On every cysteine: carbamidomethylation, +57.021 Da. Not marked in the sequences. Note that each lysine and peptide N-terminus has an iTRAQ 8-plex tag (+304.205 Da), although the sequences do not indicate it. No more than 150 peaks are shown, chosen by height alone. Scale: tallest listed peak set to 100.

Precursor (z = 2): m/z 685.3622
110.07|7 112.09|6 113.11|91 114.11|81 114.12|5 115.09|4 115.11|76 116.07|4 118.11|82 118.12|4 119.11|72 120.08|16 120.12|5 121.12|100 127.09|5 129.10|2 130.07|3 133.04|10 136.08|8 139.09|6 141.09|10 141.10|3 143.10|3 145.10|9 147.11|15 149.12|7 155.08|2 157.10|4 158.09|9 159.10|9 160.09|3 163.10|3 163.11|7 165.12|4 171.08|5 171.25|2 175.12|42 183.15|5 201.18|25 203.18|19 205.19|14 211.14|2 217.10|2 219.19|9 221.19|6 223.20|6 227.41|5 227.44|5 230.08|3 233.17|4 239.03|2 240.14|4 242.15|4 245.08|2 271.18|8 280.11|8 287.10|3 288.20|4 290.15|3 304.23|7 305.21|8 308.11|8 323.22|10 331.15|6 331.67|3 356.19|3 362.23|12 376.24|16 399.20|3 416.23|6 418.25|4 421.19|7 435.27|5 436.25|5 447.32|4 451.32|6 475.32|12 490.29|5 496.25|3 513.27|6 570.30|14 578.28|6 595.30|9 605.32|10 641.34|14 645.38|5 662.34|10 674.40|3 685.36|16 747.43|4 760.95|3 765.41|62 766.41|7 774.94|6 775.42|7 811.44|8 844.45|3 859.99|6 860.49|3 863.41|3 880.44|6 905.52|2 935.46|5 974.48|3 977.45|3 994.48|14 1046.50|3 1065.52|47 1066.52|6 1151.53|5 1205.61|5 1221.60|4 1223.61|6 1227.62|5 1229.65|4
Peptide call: ANN[Deamidated]GICFLR - 0.99
Molecular formula: C52[13C]7H96N17[15N]O17S | Monoisotopic mass: 1368.7127 Da | Precursor mass error: -2.1 ppm | Matched intensity: 65% | Neutral mass: 1368.710 Da | Order not shown by the fragments: none
Peak annotations: 175.12 y1 | 288.20 y2 | 435.27 y3 | 595.30 y4 | 765.41 y6 | 880.44 y7 | 994.48 y8 | 376.24 b1 | 490.29 b2 | 605.32 b3 | 662.34 b4 | 775.42 b5 | 935.46 b6 | 158.09 y1-NH3 | 271.18 y2-NH3 | 418.25 y3-NH3 | 578.28 y4-NH3 | 863.41 y7-NH3 | 977.45 y8-NH3 | 1065.52 b7-NH3 | 747.43 a5 | 685.36 precursor++ | 331.15 int(GIC) | 421.19 int(ICF) | 112.09 imm. R-NH3 | 133.04 imm. C(cam) | 305.21 intact tag | 113.11 reporter | 114.11 reporter | 114.12 reporter | 115.11 reporter | 118.11 reporter | 118.12 reporter | 119.11 reporter | 120.12 reporter | 121.12 reporter | 766.41 y6 isotope | 1066.52 b7-NH3 isotope

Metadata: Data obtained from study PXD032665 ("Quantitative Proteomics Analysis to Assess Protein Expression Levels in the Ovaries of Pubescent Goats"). The biological source of the sample is Capra hircus. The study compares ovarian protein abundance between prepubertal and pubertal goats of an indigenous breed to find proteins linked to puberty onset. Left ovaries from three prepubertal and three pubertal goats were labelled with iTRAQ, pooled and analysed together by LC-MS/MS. Recorded for this sample: strain: Anhui white goat; material: ovary; itraq mix: prepubertal and pubertal ovaries. Protease for the digest: trypsin. Run on Q Exactive HF.